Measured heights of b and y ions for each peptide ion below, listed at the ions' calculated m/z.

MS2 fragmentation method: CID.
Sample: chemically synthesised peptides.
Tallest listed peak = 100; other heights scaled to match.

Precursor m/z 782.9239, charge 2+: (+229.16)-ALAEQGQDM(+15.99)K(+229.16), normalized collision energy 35
301.207, 18% <b1>
376.276, 11% <y1>
414.291, 24% <b2>
476.242, 1% <y6++>
485.328, 18% <b3>
523.311, 45% <y2>
576.282, 2% <y8++>
614.371, 32% <b4>
632.824, 2% <y9++>
638.338, 7% <y3>
742.430, 70% <b5>
766.397, 13% <y4>
799.451, 5% <b6>
823.418, 14% <y5>
927.510, 9% <b7>
951.477, 8% <y6>
1042.537, 100% <b8>
1080.519, 9% <y7>
1151.556, 14% <y8>
1189.572, 3% <b9>
1264.641, 7% <y9>

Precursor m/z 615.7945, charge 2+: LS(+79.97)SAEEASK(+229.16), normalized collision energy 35
281.090, 3% <b2>
332.197, 1% <y4++>
368.122, 2% <b3>
376.276, 49% <y1>
396.719, 2% <y5++>
432.237, 2% <y6++>
439.159, 8% <b4>
463.308, 100% <y2>
475.753, 5% <y7++>
534.345, 71% <y3>
559.252, 7% <y8++>
568.201, 34% <b5>
663.387, 49% <y4>
697.244, 10% <b6>
768.281, 8% <b7>
792.430, 22% <y5>
855.313, 5% <b8>
863.467, 7% <y6>
950.499, 7% <y7>

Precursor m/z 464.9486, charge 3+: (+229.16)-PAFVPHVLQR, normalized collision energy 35
175.119, 6% <y1>
303.178, 4% <y2>
327.223, 24% <b1>
375.224, 85% <y6++>
398.260, 8% <b2>
416.262, 39% <y3>
424.759, 2% <y7++>
439.758, 35% <b6++>
489.292, 8% <b7++>
498.293, 1% <y8++>
515.330, 65% <y4>
533.811, 1% <y9++>
545.328, 66% <b3>
545.834, 20% <b8++>
609.863, 3% <b9++>
644.397, 100% <b4>
652.389, 24% <y5>
741.450, 3% <b5>
749.442, 39% <y6>

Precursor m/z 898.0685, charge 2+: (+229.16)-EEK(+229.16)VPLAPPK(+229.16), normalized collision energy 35
359.213, 5% <b1>
376.276, 51% <y1>
377.755, 6% <y5++>
426.281, 1% <y6++>
473.328, 44% <y2>
488.255, 4% <b2>
521.321, 1% <b5++>
570.381, 100% <y3>
577.863, 6% <b6++>
613.381, 10% <b7++>
641.418, 20% <y4>
654.444, 8% <y8++>
661.908, 12% <b8++>
710.434, 3% <b9++>
718.966, 11% <y9++>
754.502, 1% <y5>
845.513, 38% <b3>
851.555, 49% <y6>
944.582, 68% <b4>
950.624, 6% <y7>
1041.635, 3% <b5>
1154.719, 28% <b6>
1225.756, 98% <b7>
1307.881, 2% <y8>
1322.808, 2% <b8>
1436.924, 1% <y9>

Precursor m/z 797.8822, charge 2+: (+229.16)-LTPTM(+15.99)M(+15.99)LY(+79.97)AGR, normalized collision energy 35
303.178, 2% <y3>
343.254, 20% <b1>
444.302, 29% <b2>
546.207, 4% <y4>
576.235, 1% <y9++>
626.759, 2% <y10++>
642.402, 4% <b4>
659.291, 3% <y5>
789.438, 100% <b5>
806.327, 2% <y6>
936.473, 2% <b6>
953.362, 2% <y7>
1049.557, 3% <b7>
1054.410, 3% <y8>
1151.463, 22% <y9>
1252.510, 11% <y10>
1292.587, 3% <b8>
1363.624, 1% <b9>
1420.646, 3% <b10>

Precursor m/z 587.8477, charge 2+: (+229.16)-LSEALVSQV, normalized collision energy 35
246.145, 6% <y2>
333.177, 35% <y3>
343.254, 5% <b1>
430.286, 3% <b2>
432.245, 10% <y4>
545.329, 6% <y5>
559.329, 95% <b3>
616.366, 3% <y6>
630.366, 5% <b4>
743.450, 31% <b5>
745.409, 2% <y7>
832.441, 2% <y8>
842.518, 100% <b6>
929.551, 15% <b7>
1057.609, 1% <b8>

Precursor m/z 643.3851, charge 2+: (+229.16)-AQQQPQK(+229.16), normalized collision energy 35
301.207, 14% <b1>
376.276, 22% <y1>
429.266, 19% <b2>
493.285, 4% <y6++>
504.334, 6% <y2>
557.324, 25% <b3>
601.387, 100% <y3>
685.383, 56% <b4>
729.446, 14% <y4>
782.436, 3% <b5>
857.504, 11% <y5>
910.494, 11% <b6>
985.563, 10% <y6>

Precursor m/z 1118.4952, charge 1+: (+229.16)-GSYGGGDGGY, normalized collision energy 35
374.224, 3% <b2>
537.287, 7% <b3>
594.308, 6% <b4>
651.330, 5% <b5>
708.351, 5% <b6>
745.279, 1% <y8>
823.378, 100% <b7>
880.400, 7% <b8>
937.421, 13% <b9>

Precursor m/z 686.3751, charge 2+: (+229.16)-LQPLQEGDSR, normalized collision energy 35
262.151, 55% <y2>
343.254, 12% <b1>
377.178, 1% <y3>
434.199, 10% <y4>
471.313, 24% <b2>
563.242, 3% <y5>
568.366, 1% <b3>
681.450, 1% <b4>
804.385, 1% <y7>
809.508, 5% <b5>
901.437, 20% <y8>
938.551, 17% <b6>
995.572, 4% <b7>
1029.496, 6% <y9>
1110.599, 100% <b8>
1197.631, 6% <b9>

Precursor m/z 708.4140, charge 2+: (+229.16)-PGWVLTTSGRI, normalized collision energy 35
288.203, 1% <y2>
345.224, 2% <y3>
384.244, 12% <b2>
432.257, 4% <y4>
516.795, 1% <y9++>
533.304, 7% <y5>
545.306, 2% <y10++>
570.324, 40% <b3>
634.352, 25% <y6>
642.867, 100% <b10++>
669.392, 45% <b4>
747.436, 25% <y7>
782.476, 34% <b5>
846.504, 35% <y8>
883.524, 21% <b6>
984.572, 9% <b7>
1032.584, 10% <y9>
1071.604, 6% <b8>
1089.605, 11% <y10>
1128.625, 8% <b9>

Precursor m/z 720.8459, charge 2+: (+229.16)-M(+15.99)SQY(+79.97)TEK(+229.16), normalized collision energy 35
376.276, 100% <y1>
377.206, 52% <b1>
425.201, 1% <y4++>
464.238, 16% <b2>
489.231, 2% <y5++>
505.318, 29% <y2>
532.747, 5% <y6++>
592.296, 15% <b3>
606.366, 31% <y3>
835.326, 13% <b4>
849.396, 23% <y4>
936.374, 4% <b5>
977.454, 10% <y5>
1064.486, 98% <y6>
1065.416, 92% <b6>

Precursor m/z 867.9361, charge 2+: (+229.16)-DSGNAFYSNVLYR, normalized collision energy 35
338.182, 15% <y2>
345.197, 24% <b1>
432.229, 10% <b2>
451.266, 4% <y3>
489.251, 10% <b3>
603.294, 65% <b4>
664.378, 5% <y5>
674.331, 53% <b5>
751.410, 12% <y6>
821.399, 100% <b6>
914.473, 41% <y7>
984.462, 27% <b7>
1061.542, 48% <y8>
1071.495, 5% <b8>
1132.579, 20% <y9>
1185.537, 15% <b9>
1246.621, 19% <y10>
1284.606, 19% <b10>
1303.643, 18% <y11>
1390.675, 49% <y12>
1397.690, 15% <b11>
1560.753, 26% <b12>

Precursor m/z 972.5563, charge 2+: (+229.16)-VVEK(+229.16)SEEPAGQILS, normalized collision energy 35
329.239, 2% <b1>
428.307, 2% <b2>
557.350, 3% <b3>
630.366, 12% <b7++>
678.892, 3% <b8++>
685.388, 8% <y7>
714.411, 12% <b9++>
742.922, 10% <b10++>
806.951, 97% <b11++>
808.441, 5% <y13++>
814.430, 2% <y8>
863.493, 100% <b12++>
914.608, 5% <b4>
920.035, 80% <b13++>
943.473, 2% <y9>
1001.640, 2% <b5>
1130.682, 8% <b6>
1259.725, 28% <b7>
1387.763, 2% <y11>
1427.815, 2% <b9>
1484.836, 2% <b10>
1516.806, 2% <y12>
1612.895, 1% <b11>
1615.874, 3% <y13>

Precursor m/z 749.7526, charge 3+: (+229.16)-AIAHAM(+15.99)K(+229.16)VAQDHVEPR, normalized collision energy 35
272.172, 38% <y2>
301.207, 6% <b1>
376.688, 2% <y6++>
401.214, 3% <y3>
414.291, 10% <b2>
476.236, 1% <y8++>
485.328, 9% <b3>
500.283, 3% <y4>
525.770, 1% <y9++>
599.363, 4% <b7++>
622.387, 8% <b4>
637.342, 100% <y5>
648.897, 13% <b8++>
684.415, 9% <b9++>
693.424, 8% <b5>
704.399, 9% <y10++>
777.917, 5% <y11++>
805.958, 80% <b11++>
813.435, 5% <y12++>
840.460, 2% <b6>
874.488, 12% <b12++>
880.427, 5% <y7>
881.965, 7% <y13++>
917.483, 11% <y14++>
924.022, 14% <b13++>
951.464, 8% <y8>
974.025, 9% <y15++>
988.543, 99% <b14++>
1037.069, 6% <b15++>
1050.533, 3% <y9>
1197.718, 1% <b7>
1610.909, 1% <b11>